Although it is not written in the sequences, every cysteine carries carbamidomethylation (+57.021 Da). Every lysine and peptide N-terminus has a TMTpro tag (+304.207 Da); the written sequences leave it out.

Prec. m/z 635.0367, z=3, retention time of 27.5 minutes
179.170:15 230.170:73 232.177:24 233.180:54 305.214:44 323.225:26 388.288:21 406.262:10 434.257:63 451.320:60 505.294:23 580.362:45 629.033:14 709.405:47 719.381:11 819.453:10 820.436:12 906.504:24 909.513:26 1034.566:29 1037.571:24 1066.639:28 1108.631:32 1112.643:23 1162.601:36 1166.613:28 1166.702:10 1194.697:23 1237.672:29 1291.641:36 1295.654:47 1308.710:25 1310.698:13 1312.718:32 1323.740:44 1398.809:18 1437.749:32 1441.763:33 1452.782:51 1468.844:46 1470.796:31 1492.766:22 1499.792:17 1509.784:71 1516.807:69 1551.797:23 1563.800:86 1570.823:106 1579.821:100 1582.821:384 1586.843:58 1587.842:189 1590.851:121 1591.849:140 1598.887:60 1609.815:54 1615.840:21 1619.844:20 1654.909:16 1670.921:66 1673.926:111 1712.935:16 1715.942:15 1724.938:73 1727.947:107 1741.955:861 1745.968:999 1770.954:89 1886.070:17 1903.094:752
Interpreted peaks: cleaved tag 305.214; a1 406.262; b1 434.257; y1 451.320; b2 505.294; y2 580.362; precursor-H2O+++ 629.033; y3 709.405; y4-H2O 819.453; y4-NH3 820.436; b4 1066.639; a5 1166.702; b5 1194.697; b6 1323.740; y6 1398.809; b7 1452.782; precursor 1903.094
Possible peptides: {"EAEKQEEK": 0.90}
Chemical formula: C64[13C]21H142N14[15N]6O27; Calculated mass: 1902.0880 Da; Error: +0.1 ppm; Residues whose order the peaks leave open: E3-K4

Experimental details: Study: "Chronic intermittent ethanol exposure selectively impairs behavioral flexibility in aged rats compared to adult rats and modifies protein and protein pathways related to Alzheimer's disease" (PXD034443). Sample source (organism): Rattus norvegicus. Experimental condition: material: hippocampus; time: aged (70 weeks old at start); tmt mix: ethanol gavage and water gavage rats; fraction: 18. The enzyme used for digestion was trypsin. Acquisition instrument: Q Exactive HF.